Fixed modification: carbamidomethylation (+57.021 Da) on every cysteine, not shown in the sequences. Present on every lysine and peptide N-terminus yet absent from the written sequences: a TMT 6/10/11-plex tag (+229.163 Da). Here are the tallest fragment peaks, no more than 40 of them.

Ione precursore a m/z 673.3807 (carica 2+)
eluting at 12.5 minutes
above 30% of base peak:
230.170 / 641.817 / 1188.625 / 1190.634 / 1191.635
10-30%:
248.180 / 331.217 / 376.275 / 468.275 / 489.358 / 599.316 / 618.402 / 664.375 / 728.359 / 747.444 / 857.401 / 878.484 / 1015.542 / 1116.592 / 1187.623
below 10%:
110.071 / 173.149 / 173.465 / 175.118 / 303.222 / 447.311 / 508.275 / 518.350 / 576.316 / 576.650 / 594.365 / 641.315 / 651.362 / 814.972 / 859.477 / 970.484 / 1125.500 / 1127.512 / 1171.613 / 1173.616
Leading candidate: THMEELK
Match confidence: 99%
Modifications: only the fixed ones
Chemical formula: C53[13C]8H102N12[15N]2O17S
Precursor error: -0.6 ppm
Bonds covered: 6 of 6
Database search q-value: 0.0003
Protein: Septin-like protein (CTHT_0032480, G0S572)
Protein's organism: Chaetomium thermophilum
Stretches of unproven order: none
Ion assignments: 230.170 tag ion, 878.484 y5, 1015.542 y6, 376.275 y1, 747.444 y4, 331.217 b1, 857.401 b5, 664.375 prec-H2O 2+, 489.358 y2, 468.275 b2, 618.402 y3, 728.359 b4, 599.316 b3, 508.275 y6 2+, 970.484 b6, 110.071 immonium H, 303.222 a1

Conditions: Species of origin: Thermochaetoides thermophila. Experimental condition: strain: CGMCC 3.17990; material: mycelium; medium: CCM medium; time: 3 days growth; temperature: 30, 50 and 55 °C mixed in one TMT set; fraction: 12. The proteins had been digested by trypsin. The fragmentation method was HCD, and the measurements were made on Q Exactive Plus.